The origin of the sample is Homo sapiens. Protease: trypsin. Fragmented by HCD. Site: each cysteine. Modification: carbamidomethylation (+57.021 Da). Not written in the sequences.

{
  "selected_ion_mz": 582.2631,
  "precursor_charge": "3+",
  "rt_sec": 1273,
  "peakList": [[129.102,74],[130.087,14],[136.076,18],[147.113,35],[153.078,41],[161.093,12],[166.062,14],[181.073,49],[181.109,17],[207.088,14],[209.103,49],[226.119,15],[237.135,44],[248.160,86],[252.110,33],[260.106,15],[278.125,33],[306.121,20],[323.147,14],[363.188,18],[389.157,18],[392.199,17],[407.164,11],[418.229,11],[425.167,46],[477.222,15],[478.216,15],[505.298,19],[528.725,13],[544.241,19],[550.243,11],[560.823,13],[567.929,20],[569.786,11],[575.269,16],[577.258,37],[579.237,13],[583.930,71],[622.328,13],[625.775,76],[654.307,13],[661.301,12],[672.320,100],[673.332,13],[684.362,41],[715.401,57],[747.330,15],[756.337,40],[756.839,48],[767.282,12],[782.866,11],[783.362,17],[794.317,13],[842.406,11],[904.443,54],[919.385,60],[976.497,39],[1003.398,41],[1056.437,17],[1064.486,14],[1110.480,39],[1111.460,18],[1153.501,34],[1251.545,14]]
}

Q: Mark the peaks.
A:
129.102,y1-H2O
130.087,y1-NH3
147.113,y1
153.078,a1
181.073,b1
248.160,y2
252.110,b2
323.147,b3
363.188,y3
425.167,internal PPDD
477.222,b5-H2O
478.216,y4
528.725,y9++
575.269,y5
577.258,y10++
579.237,internal PPHSC
625.775,y11++
654.307,y6-H2O
661.301,y12++
672.320,y6
747.330,y14++
782.866,y15++
783.362,y15++ M+1
919.385,y8
1056.437,y9
1153.501,y10

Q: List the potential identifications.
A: (carb)-HAATAPPHSCPPDDTK, probability 99%

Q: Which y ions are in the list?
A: y1, y2, y3, y4, y5, y6, y8, y9, y10, y11, y12, y14 and y15.

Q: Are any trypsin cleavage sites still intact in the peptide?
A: There are none.